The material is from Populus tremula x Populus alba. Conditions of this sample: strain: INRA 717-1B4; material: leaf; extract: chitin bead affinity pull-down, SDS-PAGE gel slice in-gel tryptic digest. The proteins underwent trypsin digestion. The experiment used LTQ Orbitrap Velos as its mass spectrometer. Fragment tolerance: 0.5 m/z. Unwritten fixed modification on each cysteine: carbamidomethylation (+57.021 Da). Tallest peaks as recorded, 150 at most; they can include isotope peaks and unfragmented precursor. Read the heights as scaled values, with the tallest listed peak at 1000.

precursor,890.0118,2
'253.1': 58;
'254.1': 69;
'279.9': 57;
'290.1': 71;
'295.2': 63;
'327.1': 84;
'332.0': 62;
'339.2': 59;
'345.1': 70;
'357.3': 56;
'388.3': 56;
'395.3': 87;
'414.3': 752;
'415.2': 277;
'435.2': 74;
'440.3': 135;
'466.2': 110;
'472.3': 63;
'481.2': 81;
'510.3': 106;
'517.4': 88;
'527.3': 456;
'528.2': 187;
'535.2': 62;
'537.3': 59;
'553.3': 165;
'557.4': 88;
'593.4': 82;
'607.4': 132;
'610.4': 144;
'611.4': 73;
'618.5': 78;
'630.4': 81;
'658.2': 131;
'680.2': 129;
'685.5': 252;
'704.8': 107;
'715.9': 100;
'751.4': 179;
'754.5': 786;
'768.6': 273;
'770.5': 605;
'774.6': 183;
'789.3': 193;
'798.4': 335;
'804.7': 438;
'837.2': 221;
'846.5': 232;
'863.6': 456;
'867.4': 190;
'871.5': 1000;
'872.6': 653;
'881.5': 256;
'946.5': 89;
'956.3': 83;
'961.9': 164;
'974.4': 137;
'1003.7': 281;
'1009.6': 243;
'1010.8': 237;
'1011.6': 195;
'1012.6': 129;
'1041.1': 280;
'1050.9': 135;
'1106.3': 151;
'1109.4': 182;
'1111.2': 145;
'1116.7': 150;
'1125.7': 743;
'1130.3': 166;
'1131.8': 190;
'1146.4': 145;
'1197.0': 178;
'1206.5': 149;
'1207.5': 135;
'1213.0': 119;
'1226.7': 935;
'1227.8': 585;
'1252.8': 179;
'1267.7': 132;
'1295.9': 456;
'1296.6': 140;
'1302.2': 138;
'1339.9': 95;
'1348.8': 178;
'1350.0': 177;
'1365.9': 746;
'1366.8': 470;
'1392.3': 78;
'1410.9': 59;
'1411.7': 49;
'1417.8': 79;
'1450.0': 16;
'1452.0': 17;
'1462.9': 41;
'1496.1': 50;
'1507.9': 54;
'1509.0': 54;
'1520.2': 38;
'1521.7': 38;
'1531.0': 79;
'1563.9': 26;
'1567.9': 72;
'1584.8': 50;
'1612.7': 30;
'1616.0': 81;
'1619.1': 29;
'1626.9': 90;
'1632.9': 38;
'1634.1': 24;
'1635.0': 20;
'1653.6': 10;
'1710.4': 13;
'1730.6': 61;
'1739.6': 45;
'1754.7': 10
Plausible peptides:
- IASPAITNIQGWLPGLK 0.99
Chemical formula: C83H135N21O22
Calculated monoisotopic mass: 1778.0091 Da
Matched intensity: 46%
Backbone bonds with an ion: 12 of 16
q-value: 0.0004
Neutral mass: 1778.009 Da
Fragment assignments:
414.3	y4+
527.3	y5+
770.5	y7+
1011.6	y9+
1125.7	y10+
1226.7	y11+
1339.9	y12+
1410.9	y13+
1507.9	y14+
754.5	y14++
798.4	y15++
440.3	b5+
553.3	b6+
1009.6	b10+
1252.8	b12+
1365.9	b13+
1462.9	b14+
1632.9	b16+
510.3	y5-NH3+
254.1	b3-H2O+
535.2	b6-H2O+
751.4	b8-NH3+
863.6	b9-H2O+
1348.8	b13-NH3+
415.2	y4+ M+1
528.2	y5+ M+1
1012.6	y9+ M+1
1227.8	y11+ M+1
1350.0	b13-NH3+ M+1
1366.8	b13+ M+1
1411.7	y13+ M+1
1509.0	y14+ M+1
1634.1	b16+ M+1